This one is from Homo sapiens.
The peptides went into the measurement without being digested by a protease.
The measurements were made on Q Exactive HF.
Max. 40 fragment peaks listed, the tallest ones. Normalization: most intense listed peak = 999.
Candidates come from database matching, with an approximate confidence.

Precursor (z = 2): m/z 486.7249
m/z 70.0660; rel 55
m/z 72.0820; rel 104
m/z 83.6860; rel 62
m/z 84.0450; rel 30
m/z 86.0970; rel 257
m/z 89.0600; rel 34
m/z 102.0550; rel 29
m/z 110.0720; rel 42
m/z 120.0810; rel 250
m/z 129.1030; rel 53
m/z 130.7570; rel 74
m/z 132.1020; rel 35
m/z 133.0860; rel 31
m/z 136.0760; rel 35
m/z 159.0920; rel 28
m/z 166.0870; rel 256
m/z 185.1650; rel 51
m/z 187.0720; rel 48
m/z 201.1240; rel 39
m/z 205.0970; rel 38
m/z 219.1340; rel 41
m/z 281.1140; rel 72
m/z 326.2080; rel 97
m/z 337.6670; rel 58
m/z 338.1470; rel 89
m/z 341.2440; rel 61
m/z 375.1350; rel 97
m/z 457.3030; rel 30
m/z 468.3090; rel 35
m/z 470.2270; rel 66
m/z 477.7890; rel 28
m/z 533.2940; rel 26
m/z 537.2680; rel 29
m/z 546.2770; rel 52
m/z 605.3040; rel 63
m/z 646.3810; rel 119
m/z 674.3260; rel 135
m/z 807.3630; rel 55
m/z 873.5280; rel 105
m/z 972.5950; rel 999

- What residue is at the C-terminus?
  That is phenylalanine (F).

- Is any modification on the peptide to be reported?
  No, none.

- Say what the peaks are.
  immonium P at 70.0660 | immonium E-H2O at 84.0450 | immonium L/I at 86.0970 | immonium E at 102.0550 | immonium H at 110.0720 | immonium F at 120.0810 | y(1) at 166.0870 | y(2) at 281.1140 | b(7)-H2O^2 at 337.6670 | b(3) at 338.1470 | internal PGLSD at 470.2270 | b(6) at 605.3040 | b(7)-H2O at 674.3260 | b(8) at 807.3630

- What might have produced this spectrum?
  AEHPGLSDF (confidence 99%)

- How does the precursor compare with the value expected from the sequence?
  The theoretical value, m/z 486.7247, yields a relative error of +0.4 ppm.

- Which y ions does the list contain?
  y1 and y2.

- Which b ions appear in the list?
  b3, b6 and b8.